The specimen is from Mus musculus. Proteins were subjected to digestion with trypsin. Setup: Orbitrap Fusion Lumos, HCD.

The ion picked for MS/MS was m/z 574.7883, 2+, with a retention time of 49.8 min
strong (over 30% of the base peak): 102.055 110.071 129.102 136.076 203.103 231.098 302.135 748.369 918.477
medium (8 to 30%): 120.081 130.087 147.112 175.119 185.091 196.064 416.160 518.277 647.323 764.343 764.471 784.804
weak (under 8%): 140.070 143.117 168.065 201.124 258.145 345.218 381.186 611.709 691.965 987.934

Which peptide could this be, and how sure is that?
TEAVTEIQ(deam)EK
Reliability: 95%

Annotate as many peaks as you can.
- 231.098: b2
- 203.103: a2
- 918.477: y8
- 302.135: b3
- 129.102: y1-H2O
- 748.369: y6
- 102.055: Imm-E
- 147.112: y1
- 130.087: y1-NH3
- 647.323: y5
- 518.277: y4
- 258.145: y2-H2O
- 201.124: int. VT

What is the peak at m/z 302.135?
That peak, m/z 302.135, is b3: the first 3 residues (TEA), charge 1+.

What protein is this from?
Nucleolar RNA helicase 2 (Ddx21, Q9JIK5), residues 759 to 768.

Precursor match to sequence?
m/z calculated: 574.7877. Resulting error: +1.0 ppm.

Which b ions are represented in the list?
b2 and b3.